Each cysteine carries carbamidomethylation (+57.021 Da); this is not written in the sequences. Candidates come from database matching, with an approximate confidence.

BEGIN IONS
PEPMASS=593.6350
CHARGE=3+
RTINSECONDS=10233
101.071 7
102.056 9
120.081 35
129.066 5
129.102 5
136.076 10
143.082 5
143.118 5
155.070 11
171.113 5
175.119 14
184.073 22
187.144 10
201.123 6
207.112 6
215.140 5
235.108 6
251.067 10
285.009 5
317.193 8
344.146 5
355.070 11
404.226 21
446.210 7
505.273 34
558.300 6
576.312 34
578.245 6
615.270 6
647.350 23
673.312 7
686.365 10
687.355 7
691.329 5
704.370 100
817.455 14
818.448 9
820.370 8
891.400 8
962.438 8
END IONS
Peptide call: FSLDDIEAAIGAATSAAR
Certainty: 0.99
Close rivals: none
Modifications: none; Precursor mass error: -0.8 ppm; Intensity explained: 77%; Bonds covered: 13 of 17; Taxon: Chlorella vulgaris; Residues the ladder does not order: F1-S2, L3-D5
Peaks accounted for: [(175.119, "y1"), (317.193, "y3"), (404.226, "y4"), (505.273, "y5"), (576.312, "y6"), (647.350, "y7"), (704.370, "y8"), (817.455, "y9"), (235.108, "b2"), (578.245, "b5"), (691.329, "b6"), (820.370, "b7"), (891.400, "b8"), (962.438, "b9"), (558.300, "y6-H2O"), (686.365, "y8-H2O"), (673.312, "b6-H2O"), (207.112, "a2"), (101.071, "internal GA-CO"), (129.066, "internal GA"), (143.082, "internal AA"), (143.118, "internal IG-CO"), (171.113, "internal IG"), (201.123, "internal SL"), (344.146, "internal LDD"), (102.056, "Imm-E"), (120.081, "Imm-F")]

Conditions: The analysed material came from Chlorella vulgaris. Sample details: material: whole cells; treatment: spark discharge; extract: pellet; time: directly processed. The proteins were cleaved with trypsin. Mass spectrometer: Q Exactive. Fragmentation method: HCD.